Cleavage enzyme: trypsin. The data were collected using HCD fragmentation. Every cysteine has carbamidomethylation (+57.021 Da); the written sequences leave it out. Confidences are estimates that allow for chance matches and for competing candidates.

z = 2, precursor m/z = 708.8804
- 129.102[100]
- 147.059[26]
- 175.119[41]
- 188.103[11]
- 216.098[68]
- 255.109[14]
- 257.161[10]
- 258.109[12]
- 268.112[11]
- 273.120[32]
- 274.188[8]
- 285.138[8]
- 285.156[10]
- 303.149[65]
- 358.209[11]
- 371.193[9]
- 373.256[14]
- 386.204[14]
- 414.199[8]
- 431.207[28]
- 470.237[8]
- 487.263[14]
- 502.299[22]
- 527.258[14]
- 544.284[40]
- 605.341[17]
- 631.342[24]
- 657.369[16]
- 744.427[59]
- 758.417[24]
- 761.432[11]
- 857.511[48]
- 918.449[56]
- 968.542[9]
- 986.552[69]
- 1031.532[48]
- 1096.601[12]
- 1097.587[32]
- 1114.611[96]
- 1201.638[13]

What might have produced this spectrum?
1. [+43.0058]-MKQEILEEVVR: 99%

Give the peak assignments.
[(147.06, "a1"), (175.12, "y1"), (257.16, "y2-NH3"), (258.11, "internal QE"), (274.19, "y2"), (285.14, "b2-H2O"), (303.15, "b2"), (371.19, "internal QEI"), (373.26, "y3"), (386.20, "internal KQE"), (431.21, "b3"), (502.30, "y4"), (631.34, "y5"), (744.43, "y6"), (857.51, "y7"), (968.54, "y8-H2O"), (986.55, "y8"), (1096.60, "y9-H2O"), (1097.59, "y9-NH3"), (1114.61, "y9")]

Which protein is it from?
Ena/VASP-like protein (EVL, Q9UI08), residues 383 to 393.

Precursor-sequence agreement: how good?
Against the calculated m/z of 708.8794, the error is +1.4 ppm.

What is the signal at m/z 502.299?
The ion y4 gives the peak at m/z 502.299; it corresponds to the last 4 residues (EVVR), charge 1+.